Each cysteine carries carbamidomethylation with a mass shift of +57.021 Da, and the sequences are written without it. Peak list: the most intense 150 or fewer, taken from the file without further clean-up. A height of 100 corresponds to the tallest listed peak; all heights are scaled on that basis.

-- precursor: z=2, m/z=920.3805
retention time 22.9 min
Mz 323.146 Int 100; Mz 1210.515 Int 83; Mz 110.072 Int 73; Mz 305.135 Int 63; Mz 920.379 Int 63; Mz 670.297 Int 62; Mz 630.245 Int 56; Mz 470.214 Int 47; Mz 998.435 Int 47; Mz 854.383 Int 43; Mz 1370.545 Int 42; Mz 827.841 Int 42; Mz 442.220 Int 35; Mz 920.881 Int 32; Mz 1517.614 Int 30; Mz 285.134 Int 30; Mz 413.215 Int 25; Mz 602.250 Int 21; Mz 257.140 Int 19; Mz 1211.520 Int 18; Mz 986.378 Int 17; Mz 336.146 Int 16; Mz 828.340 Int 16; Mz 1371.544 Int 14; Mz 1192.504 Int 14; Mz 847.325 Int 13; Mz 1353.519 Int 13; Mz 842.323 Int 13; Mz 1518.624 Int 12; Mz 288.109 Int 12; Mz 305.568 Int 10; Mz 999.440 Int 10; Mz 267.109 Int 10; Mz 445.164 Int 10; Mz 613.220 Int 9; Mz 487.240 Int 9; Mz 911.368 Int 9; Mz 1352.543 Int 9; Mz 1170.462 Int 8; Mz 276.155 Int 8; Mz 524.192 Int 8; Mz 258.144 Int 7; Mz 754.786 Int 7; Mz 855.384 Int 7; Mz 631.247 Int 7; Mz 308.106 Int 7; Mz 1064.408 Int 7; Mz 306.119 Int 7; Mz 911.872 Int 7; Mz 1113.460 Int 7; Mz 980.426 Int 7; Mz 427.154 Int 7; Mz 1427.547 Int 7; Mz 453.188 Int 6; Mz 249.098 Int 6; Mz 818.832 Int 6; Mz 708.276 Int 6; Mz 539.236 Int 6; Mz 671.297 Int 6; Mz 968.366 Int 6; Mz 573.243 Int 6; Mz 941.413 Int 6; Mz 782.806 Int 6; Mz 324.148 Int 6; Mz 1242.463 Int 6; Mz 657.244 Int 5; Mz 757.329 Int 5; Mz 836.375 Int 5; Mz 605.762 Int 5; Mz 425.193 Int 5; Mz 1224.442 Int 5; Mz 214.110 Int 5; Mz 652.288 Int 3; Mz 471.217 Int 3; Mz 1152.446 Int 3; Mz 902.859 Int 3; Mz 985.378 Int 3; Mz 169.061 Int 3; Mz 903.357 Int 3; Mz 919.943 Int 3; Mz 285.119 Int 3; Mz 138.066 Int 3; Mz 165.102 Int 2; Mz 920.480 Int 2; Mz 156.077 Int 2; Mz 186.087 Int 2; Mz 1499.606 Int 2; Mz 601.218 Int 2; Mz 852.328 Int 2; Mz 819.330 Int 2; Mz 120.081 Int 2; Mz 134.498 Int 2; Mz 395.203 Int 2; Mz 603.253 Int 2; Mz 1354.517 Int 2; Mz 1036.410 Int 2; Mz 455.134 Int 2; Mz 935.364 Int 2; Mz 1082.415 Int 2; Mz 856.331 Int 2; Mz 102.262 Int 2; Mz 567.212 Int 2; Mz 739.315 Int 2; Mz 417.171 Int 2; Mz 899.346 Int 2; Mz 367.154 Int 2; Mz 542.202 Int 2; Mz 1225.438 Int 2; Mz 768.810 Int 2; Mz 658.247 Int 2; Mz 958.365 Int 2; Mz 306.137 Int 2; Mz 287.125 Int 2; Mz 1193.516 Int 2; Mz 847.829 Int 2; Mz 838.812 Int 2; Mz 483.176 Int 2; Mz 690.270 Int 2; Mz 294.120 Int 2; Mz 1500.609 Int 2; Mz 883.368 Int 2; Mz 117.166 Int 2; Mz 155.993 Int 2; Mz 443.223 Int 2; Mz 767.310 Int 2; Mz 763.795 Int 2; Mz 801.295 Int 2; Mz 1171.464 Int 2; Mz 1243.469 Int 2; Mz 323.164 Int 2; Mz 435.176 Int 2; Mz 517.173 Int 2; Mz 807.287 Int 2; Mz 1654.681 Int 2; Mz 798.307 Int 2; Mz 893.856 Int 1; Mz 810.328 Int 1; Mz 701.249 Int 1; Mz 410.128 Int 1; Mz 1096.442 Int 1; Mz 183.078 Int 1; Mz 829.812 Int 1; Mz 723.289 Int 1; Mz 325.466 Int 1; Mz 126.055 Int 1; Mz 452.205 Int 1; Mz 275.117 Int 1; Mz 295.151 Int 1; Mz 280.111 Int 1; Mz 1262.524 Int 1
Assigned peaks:
276.16	y2
413.22	y3
573.24	y4
670.30	y5
757.33	y6
854.38	y7
941.41	y8
998.44	y9
1113.46	y10
1210.52	y11
605.76	y11^2
1370.55	y12
1517.61	y13
1654.68	y14
827.84	y14^2
186.09	b2
323.15	b3
470.21	b4
630.25	b5
842.32	b7
899.35	b8
986.38	b9
1170.46	b11
1427.55	b13
782.81	b14^2
847.33	b15^2
258.14	y2-18
395.20	y3-18
652.29	y5-18
739.32	y6-18
836.38	y7-18
980.43	y9-18
1096.44	y10-17
1192.50	y11-18
1352.54	y12-18
1353.52	y12-17
1499.61	y13-18
818.83	y14-18^2
169.06	b2-17
305.14	b3-18
306.12	b3-17
452.21	b4-18
453.19	b4-17
613.22	b5-17
968.37	b9-18
1152.45	b11-18
838.81	b15-17^2
295.15	a3
442.22	a4
602.25	a5
911.37	prec-18^2
920.38	prec^2
249.10	int. HE-18
257.14	int. HF-28
267.11	int. HE
280.11	int. FC-28
285.13	int. HF
308.11	int. FC
445.16	int. HFC
524.19	int. PCHE
708.28	int. PSPCHE
110.07	immonium H
120.08	immonium F
306.14	b3-18+i
324.15	b3+i
443.22	a4+i
471.22	b4+i
603.25	a5+i
631.25	b5+i
671.30	y5+i
819.33	y14-18^2+i
828.34	y14^2+i
847.83	b15^2+i
855.38	y7+i
911.87	prec-18^2+i
920.88	prec^2+i
999.44	y9+i
1171.46	b11+i
1193.52	y11-18+i
1211.52	y11+i
1354.52	y12-17+i
1371.54	y12+i
1500.61	y13-18+i
1518.62	y13+i
Leading candidate: GQHFCPDGSPSPCHEK, probability 0.99
Cleavages seen: 14 of 15
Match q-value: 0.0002
Order taken from the database: G1-Q2

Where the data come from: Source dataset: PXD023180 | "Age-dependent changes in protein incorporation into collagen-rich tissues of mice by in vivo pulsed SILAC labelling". In terms of species, the sample is from Mus musculus. The sample: treatment: pulsed SILAC heavy lysine diet. The proteins had been digested by trypsin. Fragmented by HCD.